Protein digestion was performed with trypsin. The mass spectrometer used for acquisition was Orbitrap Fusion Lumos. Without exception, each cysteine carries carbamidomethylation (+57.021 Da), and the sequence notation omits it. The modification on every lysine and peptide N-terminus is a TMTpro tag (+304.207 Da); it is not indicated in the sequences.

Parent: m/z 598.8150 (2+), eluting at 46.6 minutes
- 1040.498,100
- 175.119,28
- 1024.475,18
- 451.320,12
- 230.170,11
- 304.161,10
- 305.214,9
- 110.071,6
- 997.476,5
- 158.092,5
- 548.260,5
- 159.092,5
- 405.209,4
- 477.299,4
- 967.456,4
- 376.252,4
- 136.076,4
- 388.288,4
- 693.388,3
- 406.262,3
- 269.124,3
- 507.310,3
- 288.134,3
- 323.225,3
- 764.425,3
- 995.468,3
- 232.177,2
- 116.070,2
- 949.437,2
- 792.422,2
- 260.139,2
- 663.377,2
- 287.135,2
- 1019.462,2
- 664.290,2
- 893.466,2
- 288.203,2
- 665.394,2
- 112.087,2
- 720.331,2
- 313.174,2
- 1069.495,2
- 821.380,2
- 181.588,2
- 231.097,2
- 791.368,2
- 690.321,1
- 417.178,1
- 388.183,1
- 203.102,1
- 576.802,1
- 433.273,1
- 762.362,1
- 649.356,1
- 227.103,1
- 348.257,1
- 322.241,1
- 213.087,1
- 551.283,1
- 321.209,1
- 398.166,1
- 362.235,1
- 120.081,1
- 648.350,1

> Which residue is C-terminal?
Arginine, symbol R.

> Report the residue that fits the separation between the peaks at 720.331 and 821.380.
The gap amounts to 101.049; the matching residue is threonine (T) at residue mass 101.048.

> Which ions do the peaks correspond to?
y1 +R (175.119); y2 +E (304.161); y3 +T (405.209); y5 +WE (720.331); y6 +T (821.380); b1 +A (376.252); b2 +T (477.299); b3 +W (663.377); b4 +E (792.422); b5 +T (893.466); y1-NH3 (158.092); y2-NH3 (287.135); y3-NH3 (388.183); a1 (348.257); int. TWE (417.178); imm. R-NH3 (112.087); imm. W (159.092); tag ion (305.214)

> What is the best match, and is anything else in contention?
ATWETER
How sure: 0.99
Probable second peptide in the scan: TTWAEER (2+, m/z 598.82): b2 (507.310); y5 (690.321); b3 (693.388); b4 (764.425); y6 (791.368)